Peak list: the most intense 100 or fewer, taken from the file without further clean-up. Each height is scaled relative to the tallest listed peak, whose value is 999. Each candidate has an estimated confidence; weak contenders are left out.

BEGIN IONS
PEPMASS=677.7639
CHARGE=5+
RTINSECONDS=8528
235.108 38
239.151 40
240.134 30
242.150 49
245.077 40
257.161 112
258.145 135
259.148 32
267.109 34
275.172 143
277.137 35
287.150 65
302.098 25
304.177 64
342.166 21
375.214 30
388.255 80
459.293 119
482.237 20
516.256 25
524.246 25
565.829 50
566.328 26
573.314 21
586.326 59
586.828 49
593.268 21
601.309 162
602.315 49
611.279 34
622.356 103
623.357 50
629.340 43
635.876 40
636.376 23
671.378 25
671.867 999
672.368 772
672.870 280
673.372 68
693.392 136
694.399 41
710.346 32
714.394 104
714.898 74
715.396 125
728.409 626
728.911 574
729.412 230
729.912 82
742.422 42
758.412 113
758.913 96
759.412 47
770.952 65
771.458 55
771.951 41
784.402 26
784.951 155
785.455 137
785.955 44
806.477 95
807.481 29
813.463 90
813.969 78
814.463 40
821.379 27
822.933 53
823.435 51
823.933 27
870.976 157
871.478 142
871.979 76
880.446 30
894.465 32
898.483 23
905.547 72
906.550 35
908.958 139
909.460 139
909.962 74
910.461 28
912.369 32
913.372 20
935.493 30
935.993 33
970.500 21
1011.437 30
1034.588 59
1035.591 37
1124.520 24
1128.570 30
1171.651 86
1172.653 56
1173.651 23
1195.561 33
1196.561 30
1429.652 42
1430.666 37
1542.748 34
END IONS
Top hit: FRAPELLFRPDLIGDESSGIHEVLAYAIQK
Posterior probability: 0.99
Mods: none; Monoisotopic mass: 3383.7878 Da; Error: -1.4 ppm; Share of listed intensity explained: 87%; Bond coverage: 21 of 29; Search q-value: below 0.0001
Ions assigned: {"235.108": "int(AY)", "242.150": "int(IQ)", "245.077": "int(DE)", "257.161": "y2-H2O+", "258.145": "y2-NH3+", "259.148": "y2-NH3+ isotope", "267.109": "int(HE)", "275.172": "y2+", "287.150": "b2-NH3+", "302.098": "int(GDE)", "304.177": "b2+", "375.214": "b3+", "388.255": "y3+", "459.293": "y4+", "516.256": "int(FRPD)", "565.829": "b9++", "566.328": "b9++ isotope", "573.314": "a5+", "586.326": "y10++", "586.828": "y10++ isotope", "601.309": "b5+", "602.315": "b5+ isotope", "622.356": "y5+", "623.357": "y5+ isotope", "671.378": "y12++", "671.867": "b11++", "672.368": "b11++ isotope", "672.870": "b11++ 2nd isotope", "673.372": "b11++ 3rd isotope", "693.392": "y6+", "694.399": "y6+ isotope", "714.394": "b6+", "728.409": "b12++", "728.911": "b12++ isotope", "729.412": "b12++ 2nd isotope", "729.912": "b12++ 3rd isotope", "758.412": "y14++", "758.913": "y14++ isotope", "759.412": "y14++ 2nd isotope", "784.402": "b21+++", "784.951": "b13++", "785.455": "b13++ isotope", "785.955": "b13++ 2nd isotope", "806.477": "y7+", "807.481": "y7+ isotope", "813.463": "b14++", "813.969": "b14++ isotope", "822.933": "y15++", "823.435": "y15++ isotope", "823.933": "y15++ 2nd isotope", "870.976": "b15++", "871.478": "b15++ isotope", "871.979": "b15++ 2nd isotope", "880.446": "y16++", "905.547": "y8+", "906.550": "y8+ isotope", "908.958": "y17++", "909.460": "y17++ isotope", "909.962": "y17++ 2nd isotope", "910.461": "y17++ 3rd isotope", "935.493": "b16++", "935.993": "b16++ isotope", "970.500": "b17-NH3++", "1034.588": "y9+", "1035.591": "y9+ isotope", "1171.651": "y10+", "1172.653": "y10+ isotope", "1173.651": "y10+ 2nd isotope"}

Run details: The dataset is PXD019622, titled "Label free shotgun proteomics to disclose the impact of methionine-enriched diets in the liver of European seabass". The sample was sourced from Dicentrarchus labrax. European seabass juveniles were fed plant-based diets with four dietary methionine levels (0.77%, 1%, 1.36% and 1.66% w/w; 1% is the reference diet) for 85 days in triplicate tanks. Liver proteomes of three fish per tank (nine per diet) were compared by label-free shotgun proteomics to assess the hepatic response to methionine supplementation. Sample conditions: material: liver; time: 85 days of feeding. The protease here was trypsin. Spectra were acquired on Q Exactive.